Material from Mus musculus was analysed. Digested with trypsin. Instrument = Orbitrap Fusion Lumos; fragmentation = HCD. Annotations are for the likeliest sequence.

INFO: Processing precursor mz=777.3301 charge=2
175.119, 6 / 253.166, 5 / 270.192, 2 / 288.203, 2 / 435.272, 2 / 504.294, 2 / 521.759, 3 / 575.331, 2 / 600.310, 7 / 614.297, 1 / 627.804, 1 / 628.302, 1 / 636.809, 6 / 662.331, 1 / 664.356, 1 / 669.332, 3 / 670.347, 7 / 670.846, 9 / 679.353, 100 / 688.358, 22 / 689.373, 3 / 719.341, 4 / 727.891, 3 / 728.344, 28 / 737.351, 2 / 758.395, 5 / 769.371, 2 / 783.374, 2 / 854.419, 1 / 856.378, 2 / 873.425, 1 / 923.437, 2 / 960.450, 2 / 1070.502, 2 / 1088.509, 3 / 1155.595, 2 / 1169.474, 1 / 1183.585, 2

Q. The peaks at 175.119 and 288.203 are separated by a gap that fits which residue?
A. The peaks are 113.084 apart, matching leucine or isoleucine (L/I) with residue mass 113.084.

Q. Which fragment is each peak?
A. 175.119 (y1) | 288.203 (y2) | 435.272 (y3) | 270.192 (b2) | 600.310 (b5) | 504.294 (y4-H3PO4) | 575.331 (y5-H3PO4) | 689.373 (y6-H3PO4) | 856.378 (y7-H3PO4) | 253.166 (b2-NH3) | 669.332 (b6-H3PO4) | 783.374 (b7-H3PO4) | 854.419 (b8-H3PO4) | 728.344 (p-H3PO4++)

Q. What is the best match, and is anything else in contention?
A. IRQSDS[Phospho]NAS[Phospho]FLR (0.99)

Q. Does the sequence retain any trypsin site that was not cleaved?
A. Count: 1. Location: after R2.

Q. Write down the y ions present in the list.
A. y1, y2 and y3.

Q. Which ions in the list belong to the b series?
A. b2 and b5.

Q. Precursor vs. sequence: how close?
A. Theoretical m/z 777.3291; mass error +1.3 ppm.